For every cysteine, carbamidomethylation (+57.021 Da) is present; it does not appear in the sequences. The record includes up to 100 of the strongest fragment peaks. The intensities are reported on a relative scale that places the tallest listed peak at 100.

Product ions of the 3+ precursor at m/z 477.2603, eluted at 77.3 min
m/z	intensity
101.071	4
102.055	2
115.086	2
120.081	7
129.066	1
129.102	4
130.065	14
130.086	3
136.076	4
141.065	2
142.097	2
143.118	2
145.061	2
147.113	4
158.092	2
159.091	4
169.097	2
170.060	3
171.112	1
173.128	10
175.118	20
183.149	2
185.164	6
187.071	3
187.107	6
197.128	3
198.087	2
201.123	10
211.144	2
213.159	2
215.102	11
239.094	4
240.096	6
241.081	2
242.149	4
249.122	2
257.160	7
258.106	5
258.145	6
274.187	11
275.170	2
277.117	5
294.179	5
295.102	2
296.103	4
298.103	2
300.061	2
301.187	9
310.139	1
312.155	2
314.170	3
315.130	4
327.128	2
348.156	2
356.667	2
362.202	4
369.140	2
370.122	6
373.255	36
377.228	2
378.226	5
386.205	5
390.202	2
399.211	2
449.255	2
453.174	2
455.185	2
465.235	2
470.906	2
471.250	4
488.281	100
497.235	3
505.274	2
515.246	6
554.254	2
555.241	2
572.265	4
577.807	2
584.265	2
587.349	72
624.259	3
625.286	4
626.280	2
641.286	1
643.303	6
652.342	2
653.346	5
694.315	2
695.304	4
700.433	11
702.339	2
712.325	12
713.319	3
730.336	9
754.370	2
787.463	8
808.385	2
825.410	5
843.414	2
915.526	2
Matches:
- SGLQEGASLVDVVR (confidence 99%)
PTMs: none
Elemental formula: C60H104N18O22
Explained intensity: 73%
Protein's organism: Marchantia polymorpha
Matched peaks:
m/z 488.28: y4
m/z 587.35: y5
m/z 373.26: y3
m/z 175.12: y1
m/z 712.33: b8-H2O
m/z 700.43: y6
m/z 274.19: y2
m/z 215.10: int VD
m/z 201.12: int SL
m/z 173.13: int SL-CO
m/z 730.34: b8
m/z 787.46: y7
m/z 257.16: y2-NH3
m/z 187.11: int VD-CO
m/z 185.16: int LV-CO
m/z 515.25: b5
m/z 240.10: int QE-H2O
m/z 643.30: b7
m/z 258.15: b3
m/z 825.41: b9-H2O
m/z 294.18: y5++
m/z 386.21: b4
m/z 258.11: int QE
m/z 471.25: precursor-H2O+++
m/z 572.27: b6
m/z 242.15: int LQ
m/z 625.29: b7-H2O
m/z 101.07: imm(Q)
m/z 315.13: int QEG
m/z 314.17: int VDV
m/z 187.07: int EG
m/z 497.24: b5-H2O
m/z 577.81: y11-H2O++
m/z 158.09: y1-NH3
m/z 554.25: b6-H2O
m/z 626.28: b7-NH3
m/z 145.06: b2
m/z 102.06: imm(E)
m/z 213.16: int LV
m/z 843.41: b9
m/z 143.12: int GL-CO
m/z 915.53: y9
m/z 449.26: y9-H2O++
m/z 555.24: b6-NH3
m/z 702.34: a8
m/z 171.11: int GL
m/z 129.07: int GA

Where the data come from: Origin (species): Marchantia polymorpha. Experimental condition: run type: fraction series; material: thallus with rhizoids; pooled conditions: Tak-1, Tak-2, Mpfer-1, Mpmri-1; extract: strong cation exchange fractionation; fraction: SCX fraction 6. Protease used: trypsin. MS/MS on Q Exactive Plus, fragmentation by HCD.